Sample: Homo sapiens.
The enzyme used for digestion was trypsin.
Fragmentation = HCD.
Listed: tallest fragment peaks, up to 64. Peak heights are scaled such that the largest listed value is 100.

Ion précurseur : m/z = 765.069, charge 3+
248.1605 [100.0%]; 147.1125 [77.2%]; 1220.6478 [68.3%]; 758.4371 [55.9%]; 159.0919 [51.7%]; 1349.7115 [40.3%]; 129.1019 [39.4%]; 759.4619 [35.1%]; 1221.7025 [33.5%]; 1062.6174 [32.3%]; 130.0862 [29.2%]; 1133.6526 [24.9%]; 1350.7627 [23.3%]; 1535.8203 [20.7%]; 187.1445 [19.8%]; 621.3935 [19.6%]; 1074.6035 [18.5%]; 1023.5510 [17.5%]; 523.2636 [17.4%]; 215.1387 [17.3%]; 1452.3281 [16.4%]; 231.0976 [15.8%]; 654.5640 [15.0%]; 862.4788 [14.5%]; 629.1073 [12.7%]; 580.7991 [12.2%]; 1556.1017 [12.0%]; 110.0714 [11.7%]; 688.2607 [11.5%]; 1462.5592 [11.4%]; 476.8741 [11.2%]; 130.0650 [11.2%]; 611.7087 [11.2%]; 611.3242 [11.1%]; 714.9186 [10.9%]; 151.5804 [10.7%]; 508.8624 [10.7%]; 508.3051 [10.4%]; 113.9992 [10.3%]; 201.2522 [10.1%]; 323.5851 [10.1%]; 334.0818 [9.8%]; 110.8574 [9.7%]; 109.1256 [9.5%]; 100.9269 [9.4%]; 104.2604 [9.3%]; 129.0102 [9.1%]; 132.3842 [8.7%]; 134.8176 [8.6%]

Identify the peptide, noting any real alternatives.
ITHRIHWESASLLRSEETK (prob. 0.99)

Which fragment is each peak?
147.1125 = y1, 248.1605 = y2, 862.4788 = y7, 1220.6478 = y11, 1349.7115 = y12, 215.1387 = b2, 508.3051 = b4, 621.3935 = b5, 758.4371 = b6, 580.7991 = b9++, 129.1019 = y1-H2O, 130.0862 = y1-NH3, 187.1445 = a2, 231.0976 = internal ET, 110.0714 = immonium H, 159.0919 = immonium W

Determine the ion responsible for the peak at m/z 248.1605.
The ion y2 gives the peak at m/z 248.1605; it corresponds to the last 2 residues (TK), charge 1+.

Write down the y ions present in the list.
y1, y2, y7, y11 and y12.

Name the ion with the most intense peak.
What appears at m/z 248.1605 is y2, namely the last 2 residues (TK), charge 1+.

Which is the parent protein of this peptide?
Complement C3 (C3, P01024), residues 1307 to 1325.